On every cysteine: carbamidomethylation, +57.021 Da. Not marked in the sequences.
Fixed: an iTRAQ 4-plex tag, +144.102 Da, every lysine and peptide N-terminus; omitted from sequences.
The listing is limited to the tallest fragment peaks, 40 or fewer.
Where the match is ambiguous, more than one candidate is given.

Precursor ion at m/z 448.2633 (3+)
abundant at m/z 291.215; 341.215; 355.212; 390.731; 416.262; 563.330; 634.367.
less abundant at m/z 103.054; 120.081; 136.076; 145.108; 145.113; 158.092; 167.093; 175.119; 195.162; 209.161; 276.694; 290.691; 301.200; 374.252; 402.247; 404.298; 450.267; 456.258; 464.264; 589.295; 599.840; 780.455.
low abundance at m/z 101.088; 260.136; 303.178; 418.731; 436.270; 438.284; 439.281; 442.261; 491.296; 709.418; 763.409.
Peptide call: KYEAFLQR
Posterior probability: 99%
Other candidates: none
PTMs: only the fixed ones
Elemental formula: C57[13C]6H99N15[15N]2O15
Monoisotopic mass: 1341.7649 Da
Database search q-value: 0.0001
Protein match: Unconventional myosin-Ic (MYO1C, O00159)
Taxon: Homo sapiens
Assignments: imm. F at 120.081; imm. Y at 136.076; y1-17 at 158.092; y1 at 175.119; b1^2+ at 209.161; b2^2+ at 290.691; y2 at 303.178; b3^2+ at 355.212; b4^2+ at 390.731; y3 at 416.262; prec-18^3+ at 442.261; b5^2+ at 464.264; y4 at 563.330; y5 at 634.367; b3 at 709.418; y6 at 763.409; b4 at 780.455

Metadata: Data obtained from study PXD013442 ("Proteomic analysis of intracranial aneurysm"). In terms of species, the sample is from Homo sapiens. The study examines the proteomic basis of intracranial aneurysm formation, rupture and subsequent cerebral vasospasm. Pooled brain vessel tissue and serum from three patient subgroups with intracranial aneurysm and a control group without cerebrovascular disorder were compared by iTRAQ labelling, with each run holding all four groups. Cleaved with trypsin. For these measurements the instrument was LTQ Orbitrap and fragmentation was done by HCD.